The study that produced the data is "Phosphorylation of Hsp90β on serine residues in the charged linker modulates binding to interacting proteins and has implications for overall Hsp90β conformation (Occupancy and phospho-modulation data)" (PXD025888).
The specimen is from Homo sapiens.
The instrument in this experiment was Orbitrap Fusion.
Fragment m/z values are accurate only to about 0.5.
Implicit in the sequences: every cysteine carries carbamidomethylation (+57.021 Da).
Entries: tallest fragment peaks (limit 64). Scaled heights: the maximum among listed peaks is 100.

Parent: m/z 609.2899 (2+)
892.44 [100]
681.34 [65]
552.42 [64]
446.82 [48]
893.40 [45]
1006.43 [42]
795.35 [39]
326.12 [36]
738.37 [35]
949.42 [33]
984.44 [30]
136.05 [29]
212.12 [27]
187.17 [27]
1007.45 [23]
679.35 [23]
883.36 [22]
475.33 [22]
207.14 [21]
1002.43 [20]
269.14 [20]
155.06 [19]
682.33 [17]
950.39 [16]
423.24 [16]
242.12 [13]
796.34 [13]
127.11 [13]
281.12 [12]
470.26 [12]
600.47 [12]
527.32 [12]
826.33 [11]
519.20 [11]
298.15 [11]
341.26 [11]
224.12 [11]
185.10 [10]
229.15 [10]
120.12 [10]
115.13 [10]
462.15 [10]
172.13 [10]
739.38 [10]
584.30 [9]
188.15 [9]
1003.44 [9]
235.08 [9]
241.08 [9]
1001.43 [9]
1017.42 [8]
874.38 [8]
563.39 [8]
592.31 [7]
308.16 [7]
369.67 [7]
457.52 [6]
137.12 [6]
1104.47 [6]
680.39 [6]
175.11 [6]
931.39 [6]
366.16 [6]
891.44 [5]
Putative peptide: GGPGGPGGPGGPMGR[Label:13C(6)15N(4)] (prob. 99%)
Formula: C43[13C]6H78N14[15N]4O16S | Backbone bonds with an ion: 12 of 14 | Protein match: RNA-binding protein EWS (EWSR1, Q01844) | Residues the ladder does not order: P12-M13
Annotated peaks:
- y1, 185.10
- y2, 242.12
- y4, 470.26
- y5, 527.32
- y6, 584.30
- y7, 681.34
- y7++, 341.26
- y8, 738.37
- y8++, 369.67
- y9, 795.35
- y10, 892.44
- y10++, 446.82
- y11, 949.42
- y11++, 475.33
- y12, 1006.43
- y13++, 552.42
- b2, 115.13
- b3, 212.12
- b4, 269.14
- b5, 326.12
- b6, 423.24
- y2-H2O, 224.12
- y10-H2O, 874.38
- y11-H2O, 931.39
- b5-H2O, 308.16
- b7-H2O, 462.15
- b8-H2O, 519.20
- a4, 241.08
- a5, 298.15
- prec-H2O++, 600.47
- y7 13C, 682.33
- y8 13C, 739.38
- y9 13C, 796.34
- y10 13C, 893.40
- y11 13C, 950.39
- y12 13C, 1007.45